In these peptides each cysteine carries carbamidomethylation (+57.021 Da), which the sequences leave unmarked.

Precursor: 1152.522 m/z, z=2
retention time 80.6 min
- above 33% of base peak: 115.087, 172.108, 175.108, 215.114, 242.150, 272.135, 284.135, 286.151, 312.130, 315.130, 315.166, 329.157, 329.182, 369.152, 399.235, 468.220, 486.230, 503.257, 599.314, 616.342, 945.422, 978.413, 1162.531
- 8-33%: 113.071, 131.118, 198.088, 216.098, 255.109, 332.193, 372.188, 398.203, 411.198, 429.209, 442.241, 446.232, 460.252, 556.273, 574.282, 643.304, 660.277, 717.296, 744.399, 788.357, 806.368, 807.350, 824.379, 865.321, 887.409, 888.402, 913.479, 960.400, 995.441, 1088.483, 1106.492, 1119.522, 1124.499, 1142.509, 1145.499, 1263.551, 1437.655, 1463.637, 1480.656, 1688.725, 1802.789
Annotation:
m/z 175.108: y2
m/z 198.088: internal QS-H2O
m/z 215.114: internal GR(cit)
m/z 216.098: internal QS
m/z 242.150: b2
m/z 272.135: internal GGR(cit)
m/z 315.166: y3-NH3
m/z 329.157: internal GGGR(cit)
m/z 329.182: b3
m/z 332.193: y3
m/z 372.188: y4-NH3
m/z 398.203: b4-H2O
m/z 429.209: y5-NH3
m/z 446.232: y5
m/z 486.230: y6-NH3
m/z 503.257: y6
m/z 556.273: b6-H2O
m/z 574.282: b6
m/z 599.314: y7-NH3
m/z 616.342: y7
m/z 643.304: b7-H2O
m/z 744.399: y8
m/z 806.368: b8-H2O
m/z 807.350: b8-NH3
m/z 824.379: b8
m/z 887.409: y9-NH3
m/z 978.413: b11-NH3
m/z 995.441: b11
m/z 1088.483: y12-NH3
m/z 1124.499: b12-H2O
m/z 1142.509: b12
m/z 1145.499: y13-NH3
m/z 1162.531: y13
m/z 1463.637: y17-NH3
m/z 1480.656: y17
First choice: LQSSSASYGGGFGGGSCQLGGGR(cit)GV
Chance of being right: 0.99
Modifications: citrullination on R23
Formula: C94H146N30O36S
Calculated monoisotopic mass: 2303.0237 Da
Bonds covered: 12 of 24
Protein match: Keratin, type I cytoskeletal 13 (KRT13, P13646)
Protein's organism: Homo sapiens
Residues whose order the peaks leave open: L1-Q2, S4-A6, S7-Y8, G13-C17, G24-V25

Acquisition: The sample under study is from Homo sapiens. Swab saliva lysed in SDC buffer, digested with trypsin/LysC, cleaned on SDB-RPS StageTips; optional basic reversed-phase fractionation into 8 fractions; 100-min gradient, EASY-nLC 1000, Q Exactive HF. Sample conditions: material: saliva; clinical group: healthy; fraction: 2. Fragmentation: HCD.